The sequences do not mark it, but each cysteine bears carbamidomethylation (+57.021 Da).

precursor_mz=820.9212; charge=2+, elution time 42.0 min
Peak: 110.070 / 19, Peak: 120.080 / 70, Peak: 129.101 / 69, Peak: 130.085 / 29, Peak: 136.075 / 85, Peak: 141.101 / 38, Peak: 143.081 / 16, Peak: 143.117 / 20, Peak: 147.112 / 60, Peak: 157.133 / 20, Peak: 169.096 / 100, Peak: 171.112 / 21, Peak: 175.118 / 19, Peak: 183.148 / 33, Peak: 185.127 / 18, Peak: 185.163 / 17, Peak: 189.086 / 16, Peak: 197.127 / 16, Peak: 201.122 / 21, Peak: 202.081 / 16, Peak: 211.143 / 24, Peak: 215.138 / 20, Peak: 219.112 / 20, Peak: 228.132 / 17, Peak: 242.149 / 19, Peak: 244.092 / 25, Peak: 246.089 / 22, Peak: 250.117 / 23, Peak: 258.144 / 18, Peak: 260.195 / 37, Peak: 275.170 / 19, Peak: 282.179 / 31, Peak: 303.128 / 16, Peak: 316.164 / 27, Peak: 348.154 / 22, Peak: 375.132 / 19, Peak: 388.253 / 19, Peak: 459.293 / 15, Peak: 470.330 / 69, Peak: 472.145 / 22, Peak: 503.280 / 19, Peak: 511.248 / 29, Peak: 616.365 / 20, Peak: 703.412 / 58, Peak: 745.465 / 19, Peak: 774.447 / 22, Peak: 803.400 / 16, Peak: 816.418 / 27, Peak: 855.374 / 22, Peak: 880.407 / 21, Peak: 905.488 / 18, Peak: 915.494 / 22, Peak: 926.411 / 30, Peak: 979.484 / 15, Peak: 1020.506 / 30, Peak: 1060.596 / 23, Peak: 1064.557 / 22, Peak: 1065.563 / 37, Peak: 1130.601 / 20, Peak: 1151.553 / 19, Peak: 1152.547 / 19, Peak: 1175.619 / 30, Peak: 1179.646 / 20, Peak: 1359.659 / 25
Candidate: TSNYDTDVFQPILK [possible]; or TSNYDTDVFQPIIK [possible]
These differ only by I and L, which have the same mass.
Measured neutral mass: 1639.828 Da
Fragment ions (top candidate):
- 120.080: F immonium
- 129.101: y1-H2O
- 130.085: y1-NH3
- 136.075: Y immonium
- 147.112: y1
- 189.086: b2
- 260.195: y2
- 303.128: b3
- 470.330: y4
- 1060.596: y9
- 1175.619: y10

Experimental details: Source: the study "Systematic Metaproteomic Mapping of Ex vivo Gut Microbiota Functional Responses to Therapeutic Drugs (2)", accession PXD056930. The sample was digested using trypsin. Fragmentation: HCD; instrument: Orbitrap Exploris 480.